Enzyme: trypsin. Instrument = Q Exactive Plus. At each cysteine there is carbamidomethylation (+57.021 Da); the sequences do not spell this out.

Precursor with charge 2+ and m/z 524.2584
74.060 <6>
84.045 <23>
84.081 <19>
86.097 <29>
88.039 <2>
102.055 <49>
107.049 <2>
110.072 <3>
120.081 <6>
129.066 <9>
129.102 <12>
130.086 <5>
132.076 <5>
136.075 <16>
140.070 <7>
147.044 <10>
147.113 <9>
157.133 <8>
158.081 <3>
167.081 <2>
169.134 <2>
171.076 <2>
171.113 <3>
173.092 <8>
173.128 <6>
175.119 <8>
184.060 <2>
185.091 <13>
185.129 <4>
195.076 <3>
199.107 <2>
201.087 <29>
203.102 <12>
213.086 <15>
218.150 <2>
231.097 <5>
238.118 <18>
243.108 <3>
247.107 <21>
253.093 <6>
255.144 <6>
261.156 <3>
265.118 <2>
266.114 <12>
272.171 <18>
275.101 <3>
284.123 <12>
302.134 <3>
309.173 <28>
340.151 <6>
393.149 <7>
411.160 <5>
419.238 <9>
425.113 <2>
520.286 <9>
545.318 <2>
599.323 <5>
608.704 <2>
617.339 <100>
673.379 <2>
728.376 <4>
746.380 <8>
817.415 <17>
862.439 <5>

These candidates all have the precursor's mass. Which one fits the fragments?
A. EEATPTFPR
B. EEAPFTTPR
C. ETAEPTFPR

ETAEPTFPR, option C. How many b and y ions does each candidate match? 6 for A, 2 for B and 10 for C.

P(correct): 99%
Assignments:
74.060	imm T
84.045	imm E-H2O
102.055	a1
120.081	imm F
171.113	int. PT-CO
173.092	int. TA
175.119	y1
199.107	int. PT
201.087	int. AE
203.102	a2
213.086	b2-H2O
231.097	b2
255.144	y2-NH3
272.171	y2
284.123	b3-H2O
302.134	b3
309.173	y5++
419.238	y3
520.286	y4
599.323	y5-H2O
617.339	y5
728.376	y6-H2O
746.380	y6
817.415	y7